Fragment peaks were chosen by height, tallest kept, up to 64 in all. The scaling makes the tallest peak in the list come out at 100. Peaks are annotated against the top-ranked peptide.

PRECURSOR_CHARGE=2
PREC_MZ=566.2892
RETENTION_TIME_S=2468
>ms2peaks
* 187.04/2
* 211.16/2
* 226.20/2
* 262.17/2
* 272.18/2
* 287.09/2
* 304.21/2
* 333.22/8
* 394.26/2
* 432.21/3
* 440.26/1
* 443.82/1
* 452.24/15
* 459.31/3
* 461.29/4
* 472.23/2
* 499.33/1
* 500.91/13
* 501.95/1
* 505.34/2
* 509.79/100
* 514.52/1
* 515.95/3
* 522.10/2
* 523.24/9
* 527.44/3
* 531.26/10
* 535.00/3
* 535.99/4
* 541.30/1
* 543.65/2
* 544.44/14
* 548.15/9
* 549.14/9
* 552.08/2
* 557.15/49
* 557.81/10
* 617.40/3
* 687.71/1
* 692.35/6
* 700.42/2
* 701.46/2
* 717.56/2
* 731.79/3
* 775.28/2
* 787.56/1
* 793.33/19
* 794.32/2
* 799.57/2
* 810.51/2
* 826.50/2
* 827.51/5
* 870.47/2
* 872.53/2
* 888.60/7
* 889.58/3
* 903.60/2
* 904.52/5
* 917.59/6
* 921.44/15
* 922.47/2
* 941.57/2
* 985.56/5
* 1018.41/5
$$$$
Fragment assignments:
m/z 262.17: y2 +DK
m/z 333.22: y3 +A
m/z 432.21: y4 +V
m/z 692.35: y6 +EM
m/z 793.33: y7 +T
m/z 921.44: y8 +Q
m/z 461.29: y8 2+
m/z 1018.41: y9 +P
m/z 509.79: y9 2+
m/z 870.47: b8
m/z 985.56: b9 +D
m/z 904.52: y8-NH3
m/z 452.24: y8-H2O 2+
m/z 500.91: y9-H2O 2+
m/z 557.15: precursor-H2O 2+
m/z 794.32: y7 iso1
m/z 922.47: y8 iso1
Likeliest peptide: LPQTEMVADK (near certain, 99%)
Elemental formula: C48H82N12O17S
Precursor mass error: -0.3 ppm
Cleavages seen: 8 of 9
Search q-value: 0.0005
Protein match: Chaperone protein HtpG (htpG, P46208)
Residues: 447-456
Species: Bacillus subtilis

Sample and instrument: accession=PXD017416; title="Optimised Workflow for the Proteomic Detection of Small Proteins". Sample from Bacillus subtilis subsp. subtilis str. 168. Protease used: trypsin. Fragmentation = CID. MS2 resolution: low (0.5 m/z tolerance).